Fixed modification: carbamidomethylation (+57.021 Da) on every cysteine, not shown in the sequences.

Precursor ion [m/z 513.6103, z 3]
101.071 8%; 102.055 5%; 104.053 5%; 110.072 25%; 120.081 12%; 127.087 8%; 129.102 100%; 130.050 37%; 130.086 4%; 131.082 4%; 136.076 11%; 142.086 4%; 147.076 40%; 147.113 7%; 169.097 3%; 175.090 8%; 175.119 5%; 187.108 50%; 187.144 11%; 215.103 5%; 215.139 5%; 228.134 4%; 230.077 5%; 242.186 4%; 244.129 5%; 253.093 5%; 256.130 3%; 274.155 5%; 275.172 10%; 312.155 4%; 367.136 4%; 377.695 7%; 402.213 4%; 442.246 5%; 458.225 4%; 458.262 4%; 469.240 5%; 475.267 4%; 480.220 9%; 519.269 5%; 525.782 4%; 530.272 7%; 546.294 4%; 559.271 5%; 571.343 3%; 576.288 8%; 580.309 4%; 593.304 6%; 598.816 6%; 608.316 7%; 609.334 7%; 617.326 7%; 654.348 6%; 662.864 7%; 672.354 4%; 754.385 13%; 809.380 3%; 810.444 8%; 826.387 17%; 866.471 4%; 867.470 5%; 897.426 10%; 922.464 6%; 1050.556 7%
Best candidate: DVKDTILHDNLKQ
Est. probability: 99%
Matched intensity: 52%
Cleavages seen: 12 of 12
Protein: Guanine nucleotide-binding protein subunit alpha-13 (GNA13, Q14344)
Neutral mass: 1537.809 Da
Annotation: 101.07: imm Q, 110.07: imm H, 130.05: y(1)-NH3, 147.08: y(1), 187.11: a(2), 187.14: int(TI-CO), 215.10: b(2), 215.14: int(TI), 228.13: int(NL), 230.08: int(DN), 242.19: int(LK), 244.13: int(KD), 253.09: int(HD), 275.17: y(2), 367.14: int(HDN), 377.70: y(6) 2+, 442.25: y(11) 3+, 458.23: b(4), 458.26: int(KDTI), 475.27: y(12) 3+, 480.22: int(LHDN), 519.27: b(9) 2+, 559.27: b(5), 576.29: b(10) 2+, 598.82: y(10) 2+, 617.33: y(5), 654.35: b(6)-H2O, 662.86: y(11) 2+, 672.35: b(6), 754.39: y(6), 867.47: y(7)

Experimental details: Organism(s): Homo sapiens. Sample conditions: material: kidney tissue; method: LC-MS/MS, Q Exactive HF. Note that fragmentation was by HCD.